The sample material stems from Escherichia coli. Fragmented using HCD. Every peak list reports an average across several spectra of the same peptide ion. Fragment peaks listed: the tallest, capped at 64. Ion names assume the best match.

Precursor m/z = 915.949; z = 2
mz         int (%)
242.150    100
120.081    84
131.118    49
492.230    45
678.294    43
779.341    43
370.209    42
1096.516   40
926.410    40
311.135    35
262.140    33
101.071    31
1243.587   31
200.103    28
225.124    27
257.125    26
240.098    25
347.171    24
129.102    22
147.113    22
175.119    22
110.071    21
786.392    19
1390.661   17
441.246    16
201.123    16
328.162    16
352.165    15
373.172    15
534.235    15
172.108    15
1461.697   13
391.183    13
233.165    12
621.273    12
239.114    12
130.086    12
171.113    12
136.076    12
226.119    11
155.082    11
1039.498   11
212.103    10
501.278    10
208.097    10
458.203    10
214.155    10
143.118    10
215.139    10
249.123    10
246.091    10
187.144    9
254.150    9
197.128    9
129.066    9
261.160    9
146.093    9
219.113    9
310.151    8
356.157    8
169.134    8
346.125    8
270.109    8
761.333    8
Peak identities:
ion	m/z
y1	147.113
y2	262.140
y3	391.183
y4	492.230
y5	621.273
y6	678.294
y7	779.341
y8	926.410
y9	1039.498
y10	1096.516
y11	1243.587
y12	1390.661
y13	1461.697
b2	242.150
b3	370.209
b4	441.246
y1-H2O	129.102
y1-NH3	130.086
y3-H2O	373.172
y7-H2O	761.333
b2-NH3	225.124
a2	214.155
int(GL-CO)	143.118
int(GL)	171.113
int(QA-CO)	172.108
int(QA)	200.103
int(AF)	219.113
int(LF-CO)	233.165
int(FT)	249.123
int(QQ)	257.125
int(LF)	261.160
int(QQA)	328.162
int(TED)	346.125
int(QAF)	347.171
int(FFG)	352.165
imm(Q)	101.071
imm(F)	120.081
Leading candidate: IQQAFFGLFTGETEDK (very strong)
Mods: none | Molecular formula: C84H123N19O27 | Calculated monoisotopic mass: 1829.8836 Da | Taxon: Escherichia coli | Stretches of unproven order: I1-Q2